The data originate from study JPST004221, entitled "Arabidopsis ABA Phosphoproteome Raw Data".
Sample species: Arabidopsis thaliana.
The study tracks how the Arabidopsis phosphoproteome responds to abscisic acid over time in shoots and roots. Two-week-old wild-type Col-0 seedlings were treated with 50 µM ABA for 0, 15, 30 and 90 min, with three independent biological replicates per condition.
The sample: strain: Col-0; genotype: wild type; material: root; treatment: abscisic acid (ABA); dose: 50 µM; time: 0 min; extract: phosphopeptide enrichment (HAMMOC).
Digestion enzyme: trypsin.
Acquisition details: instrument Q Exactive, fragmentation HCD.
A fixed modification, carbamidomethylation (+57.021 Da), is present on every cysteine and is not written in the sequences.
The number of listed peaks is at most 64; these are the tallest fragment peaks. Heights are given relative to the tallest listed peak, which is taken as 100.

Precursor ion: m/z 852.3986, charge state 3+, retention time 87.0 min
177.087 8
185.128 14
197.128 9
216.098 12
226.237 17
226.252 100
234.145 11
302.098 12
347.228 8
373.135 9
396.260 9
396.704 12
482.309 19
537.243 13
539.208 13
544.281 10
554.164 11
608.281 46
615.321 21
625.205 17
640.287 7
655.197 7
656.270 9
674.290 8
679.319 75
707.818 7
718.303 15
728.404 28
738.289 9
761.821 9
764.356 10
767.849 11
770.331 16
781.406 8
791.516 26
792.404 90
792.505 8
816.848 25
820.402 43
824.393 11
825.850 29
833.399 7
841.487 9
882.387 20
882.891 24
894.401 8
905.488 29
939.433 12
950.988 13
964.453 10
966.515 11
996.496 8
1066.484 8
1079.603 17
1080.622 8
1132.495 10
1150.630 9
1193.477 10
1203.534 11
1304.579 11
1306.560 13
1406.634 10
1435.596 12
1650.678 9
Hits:
1. DGEATT[+79.9663]PPKTDIESQILAAM[+15.9949]QSR - more likely than not, 80%
2. DGEAT[+79.9663]TPPKTDIESQILAAM[+15.9949]QSR - less likely, 15%
Neutral mass: 2554.174 Da
What each peak is, taking the likeliest candidate: y4 at 537.243; y5 at 608.281; y6 at 679.319; y7 at 792.404; y7++ at 396.704; y8 at 905.488; y17++ at 950.988; b3 at 302.098; b4 at 373.135; b6 at 655.197; b11 at 1193.477; b12 at 1306.560; b13 at 1435.596; b13++ at 718.303; b14++ at 761.821; b15 at 1650.678; b15++ at 825.850; b16++ at 882.387; y5-CH4SO at 544.281; y6-CH4SO at 615.321; y7-CH4SO at 728.404; y8-CH4SO at 841.487; b15-H2O++ at 816.848; b16-H3PO4++ at 833.399; int. LA at 185.128; int. SQ at 216.098; b16++ M+1 at 882.891